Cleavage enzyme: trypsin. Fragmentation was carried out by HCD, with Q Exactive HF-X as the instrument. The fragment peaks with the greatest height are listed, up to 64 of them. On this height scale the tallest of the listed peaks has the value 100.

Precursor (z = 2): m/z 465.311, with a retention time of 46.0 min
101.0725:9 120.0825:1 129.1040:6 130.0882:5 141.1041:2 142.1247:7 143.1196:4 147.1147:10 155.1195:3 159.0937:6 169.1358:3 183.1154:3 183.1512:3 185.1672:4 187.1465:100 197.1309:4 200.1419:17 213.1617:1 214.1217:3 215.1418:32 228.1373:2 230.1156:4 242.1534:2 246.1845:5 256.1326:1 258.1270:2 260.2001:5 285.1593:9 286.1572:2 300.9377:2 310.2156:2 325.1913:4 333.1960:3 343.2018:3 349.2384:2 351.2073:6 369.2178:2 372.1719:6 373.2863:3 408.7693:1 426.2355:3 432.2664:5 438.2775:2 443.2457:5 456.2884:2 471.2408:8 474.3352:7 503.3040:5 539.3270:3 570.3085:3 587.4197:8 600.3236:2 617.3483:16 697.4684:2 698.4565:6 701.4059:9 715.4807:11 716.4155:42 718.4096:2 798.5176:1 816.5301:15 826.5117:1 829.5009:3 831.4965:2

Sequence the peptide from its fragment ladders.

Precursor at m/z 465.311 and 2+, hence neutral mass 928.607 Da.

y ions read from the C-terminal end; the starting point is water plus a proton (19.018):
y1 147.1147: +128.0969 = K
y2 260.2001: +113.0854 = L/I
y3 373.2863: +113.0862 = L/I
y4 474.3352: +101.0489 = T
y5 587.4197: +113.0845 = L/I
y6 715.4807: +128.0610 = Q
y7 816.5301: +101.0494 = T
From the end of the y ladder to the whole peptide (MH+): 113.08 = L/I

We read the b series from the N-terminus, starting from a proton (1.007):
b2 215.1418: +214.1345 = a gap that fits L/I + T (order open)
b3 343.2018: +128.0600 = Q
b4 456.2884: +113.0866 = L/I

Peptide: ITQITILK | calculated mass: 928.596 Da. The masses do not tell L from I, so that choice is not read from the ladders.

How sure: 0.99
Assignments: {"101.07": "Imm-Q", "129.10": "y1-H2O+", "130.09": "y1-NH3+", "147.11": "y1+", "187.15": "a2+", "197.13": "b2-H2O+", "215.14": "b2+", "230.12": "internal TQ", "242.15": "internal QI", "260.20": "y2+", "325.19": "b3-H2O+", "343.20": "b3+", "349.24": "y6-H2O++", "373.29": "y3+", "408.77": "y7++", "438.28": "b4-H2O+", "456.29": "b4+", "474.34": "y4+", "539.33": "b5-H2O+", "587.42": "y5+", "697.47": "y6-H2O+", "698.46": "y6-NH3+", "715.48": "y6+", "798.52": "y7-H2O+", "816.53": "y7+"}